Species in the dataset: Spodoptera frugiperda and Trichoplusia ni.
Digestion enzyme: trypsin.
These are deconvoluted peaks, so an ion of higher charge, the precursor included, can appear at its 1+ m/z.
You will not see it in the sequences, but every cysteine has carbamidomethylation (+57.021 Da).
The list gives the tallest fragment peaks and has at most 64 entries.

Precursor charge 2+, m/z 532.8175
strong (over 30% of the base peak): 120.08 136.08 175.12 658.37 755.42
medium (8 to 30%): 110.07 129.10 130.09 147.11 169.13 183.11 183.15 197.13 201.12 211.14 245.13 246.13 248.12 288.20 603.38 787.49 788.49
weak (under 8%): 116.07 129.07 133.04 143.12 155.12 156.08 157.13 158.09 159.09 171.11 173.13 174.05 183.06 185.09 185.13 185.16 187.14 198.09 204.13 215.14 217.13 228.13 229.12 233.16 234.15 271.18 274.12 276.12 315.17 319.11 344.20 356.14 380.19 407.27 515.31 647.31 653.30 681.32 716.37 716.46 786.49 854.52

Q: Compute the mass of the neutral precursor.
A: Applying (m/z − 1.00728) × 2 yields 1063.620 Da.

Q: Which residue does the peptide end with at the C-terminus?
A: R (arginine).

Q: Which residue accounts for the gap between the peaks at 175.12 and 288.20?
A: The separation is 113.08, consistent with leucine or isoleucine (L/I) at residue mass 113.08.

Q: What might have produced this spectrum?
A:
#1 LPVPPLCIR (98%)

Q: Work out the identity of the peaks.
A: {"175.12": "y1", "288.20": "y2", "658.37": "y5", "755.42": "y6", "211.14": "b2", "407.27": "b4", "158.09": "y1-17", "271.18": "y2-17", "183.15": "a2", "133.04": "imm(C(cam))"}

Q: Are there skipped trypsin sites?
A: No missed sites.

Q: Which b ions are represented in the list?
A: b2 and b4.